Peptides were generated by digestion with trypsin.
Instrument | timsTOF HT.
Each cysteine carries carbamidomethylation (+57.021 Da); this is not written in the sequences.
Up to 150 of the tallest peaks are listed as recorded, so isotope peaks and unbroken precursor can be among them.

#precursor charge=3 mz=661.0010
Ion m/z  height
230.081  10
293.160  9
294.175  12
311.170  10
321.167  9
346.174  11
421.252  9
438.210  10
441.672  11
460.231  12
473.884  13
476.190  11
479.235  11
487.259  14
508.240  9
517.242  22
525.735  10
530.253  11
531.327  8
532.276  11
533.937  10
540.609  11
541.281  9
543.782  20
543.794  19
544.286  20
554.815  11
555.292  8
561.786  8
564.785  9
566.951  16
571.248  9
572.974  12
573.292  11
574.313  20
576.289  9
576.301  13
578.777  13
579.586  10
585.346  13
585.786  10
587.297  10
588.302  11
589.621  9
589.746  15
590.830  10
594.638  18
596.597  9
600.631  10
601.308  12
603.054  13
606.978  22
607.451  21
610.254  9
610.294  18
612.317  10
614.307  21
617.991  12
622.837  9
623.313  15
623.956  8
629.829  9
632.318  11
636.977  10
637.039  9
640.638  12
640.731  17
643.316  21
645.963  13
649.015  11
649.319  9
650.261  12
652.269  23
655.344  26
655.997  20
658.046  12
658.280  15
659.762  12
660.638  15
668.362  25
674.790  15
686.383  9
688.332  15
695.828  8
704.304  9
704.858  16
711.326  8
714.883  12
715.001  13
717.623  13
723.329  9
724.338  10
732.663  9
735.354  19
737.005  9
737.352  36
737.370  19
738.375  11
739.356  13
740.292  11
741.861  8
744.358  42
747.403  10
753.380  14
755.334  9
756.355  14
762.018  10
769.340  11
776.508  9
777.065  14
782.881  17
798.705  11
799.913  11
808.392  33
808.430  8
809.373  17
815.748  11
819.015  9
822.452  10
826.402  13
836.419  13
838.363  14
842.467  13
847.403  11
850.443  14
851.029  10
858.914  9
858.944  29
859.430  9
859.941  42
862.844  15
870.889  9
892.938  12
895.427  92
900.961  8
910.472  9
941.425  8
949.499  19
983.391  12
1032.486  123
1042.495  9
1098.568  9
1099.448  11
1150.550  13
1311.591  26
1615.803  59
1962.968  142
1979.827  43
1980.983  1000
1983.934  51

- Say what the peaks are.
  487.26 [y5]; 737.35 [y7]; 808.39 [y8]; 895.43 [y9]; 1032.49 [y10]; 573.29 [y11^2]; 629.83 [y12^2]; 744.36 [y14^2]; 1615.80 [y15]; 858.94 [y16^2]; 723.33 [b6]; 836.42 [b7]; 949.50 [b8]; 543.78 [b9^2]; 587.30 [b10^2]; 508.24 [y10-17^2]; 564.79 [y11-17^2]; 735.35 [y14-18^2]; 799.91 [y15-17^2]; 900.96 [y17-17^2]; 578.78 [b10-17^2]; 614.31 [b11-17^2]; 695.83 [b12-17^2]; 739.36 [b13-17^2]; 782.88 [b14-17^2]; 1980.98 [prec]; 544.29 [b9^2 M+1]

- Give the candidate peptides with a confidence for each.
  YTTKNDIIHSAYSSAGPR
ID confidence: almost certain

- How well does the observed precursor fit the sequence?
  That is an error of +5.6 ppm, since the calculated m/z is 660.9973.

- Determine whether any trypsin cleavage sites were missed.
  Total missed: 1 (after K4).